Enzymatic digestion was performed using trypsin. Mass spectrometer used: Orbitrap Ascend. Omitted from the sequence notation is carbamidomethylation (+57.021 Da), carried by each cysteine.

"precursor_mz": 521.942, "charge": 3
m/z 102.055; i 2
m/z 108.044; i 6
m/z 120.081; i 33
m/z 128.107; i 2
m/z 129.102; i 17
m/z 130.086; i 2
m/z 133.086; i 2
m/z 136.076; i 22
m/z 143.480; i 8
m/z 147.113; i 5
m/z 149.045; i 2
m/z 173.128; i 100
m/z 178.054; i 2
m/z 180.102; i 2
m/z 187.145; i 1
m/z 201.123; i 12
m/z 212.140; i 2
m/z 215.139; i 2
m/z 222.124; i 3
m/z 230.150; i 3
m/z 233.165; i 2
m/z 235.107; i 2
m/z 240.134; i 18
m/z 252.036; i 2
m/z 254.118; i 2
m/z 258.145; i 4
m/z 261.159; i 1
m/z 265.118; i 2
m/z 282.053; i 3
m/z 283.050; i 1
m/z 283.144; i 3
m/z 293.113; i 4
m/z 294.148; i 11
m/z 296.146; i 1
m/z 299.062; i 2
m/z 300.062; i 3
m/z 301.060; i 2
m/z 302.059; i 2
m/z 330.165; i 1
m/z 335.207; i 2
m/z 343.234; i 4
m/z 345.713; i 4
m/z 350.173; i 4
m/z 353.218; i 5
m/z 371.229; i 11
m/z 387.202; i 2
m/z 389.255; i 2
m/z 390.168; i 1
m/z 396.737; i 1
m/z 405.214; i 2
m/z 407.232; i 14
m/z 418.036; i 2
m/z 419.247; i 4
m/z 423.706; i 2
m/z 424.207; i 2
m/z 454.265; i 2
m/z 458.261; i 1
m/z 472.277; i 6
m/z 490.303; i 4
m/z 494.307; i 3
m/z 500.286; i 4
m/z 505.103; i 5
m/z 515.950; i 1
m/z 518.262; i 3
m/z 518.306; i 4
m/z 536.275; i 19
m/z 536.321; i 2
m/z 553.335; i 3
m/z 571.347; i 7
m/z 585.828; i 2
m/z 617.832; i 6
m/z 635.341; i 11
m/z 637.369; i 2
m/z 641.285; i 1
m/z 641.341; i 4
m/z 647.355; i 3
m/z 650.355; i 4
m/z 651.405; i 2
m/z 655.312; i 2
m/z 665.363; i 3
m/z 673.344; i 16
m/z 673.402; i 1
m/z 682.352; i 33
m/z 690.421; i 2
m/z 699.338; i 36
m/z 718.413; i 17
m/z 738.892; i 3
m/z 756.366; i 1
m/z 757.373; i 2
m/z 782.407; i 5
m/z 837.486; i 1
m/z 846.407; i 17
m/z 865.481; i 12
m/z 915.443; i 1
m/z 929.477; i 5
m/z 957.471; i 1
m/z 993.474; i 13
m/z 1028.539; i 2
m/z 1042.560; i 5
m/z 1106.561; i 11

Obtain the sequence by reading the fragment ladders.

The precursor has m/z 521.942 and charge 3+, which gives a neutral mass of 1562.804 Da.

Series: y; read from: C-terminus; start: water plus a proton (19.018):
y1 147.113: +128.095 = K
y2 294.148: +147.035 = M(+15.99)
y3 407.232: +113.084 = L/I
y4 536.275: +129.043 = E
y5 699.338: +163.063 = Y
y6 846.407: +147.069 = F
y7 993.474: +147.067 = F
y8 1106.561: +113.087 = L/I
Gap from the last y ion to MH+: 457.25 = a gap that this step does not resolve

The b-ion series, read from the N-terminus, with a start of 1.007 (one proton):
b2 201.123: +200.116 = a gap consistent with L/I + S, or T + V
b3 330.165: +129.042 = E
b4 458.261: +128.096 = K
b5 571.347: +113.086 = L/I
b6 718.413: +147.066 = F
b7 865.481: +147.068 = F
b8 1028.539: +163.058 = Y

These steps get as far as {200.116}EKLFFYELM[Oxidation]K, leaving the gaps open. I and L are not distinguished.

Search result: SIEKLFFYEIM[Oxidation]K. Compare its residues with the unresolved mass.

200.116 Da is SI, whose residues add up to 200.116.
Whole peptide: calculated 1562.805 Da, measured 1562.804.

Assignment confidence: very high, 99%
Annotation:
  173.128 a2+
  699.338 y5+
  682.352 y10++
  120.081 imm F
  136.076 imm Y
  536.275 y4+
  240.134 internal EK-H2O
  718.413 b6+
  129.102 y1-H2O+
  846.407 y6+
  673.344 y10-H2O++
  407.232 y3+
  993.474 y7+
  201.123 b2+
  865.481 b7+
  1106.561 y8+
  294.148 y2+
  371.229 internal IEK
  635.341 y5-CH4SO+
  571.347 b5+
  472.277 y4-CH4SO+
  617.832 y9++
  1042.560 y8-CH4SO+
  929.477 y7-CH4SO+
  147.113 y1+
  782.407 precursor++
  353.218 internal IEK-H2O
  650.355 y10-CH4SO++
  258.145 internal EK
  350.173 y5++
  343.234 y3-CH4SO+
  293.113 internal YE
  518.262 y4-H2O+
  553.335 b5-H2O+
  738.892 y11++
  230.150 y2-CH4SO+
  690.421 a6+
  130.086 y1-NH3+
  233.165 internal LF-CO
  423.706 y6++
  1028.539 b8+
  536.321 internal KLFF
  265.118 internal YE-CO
  389.255 internal KLF
  102.055 imm E
  585.828 y9-CH4SO++
  837.486 a7+
  458.261 b4+
  330.165 b3+
  261.159 internal LF
  390.168 internal EIM[Oxidation]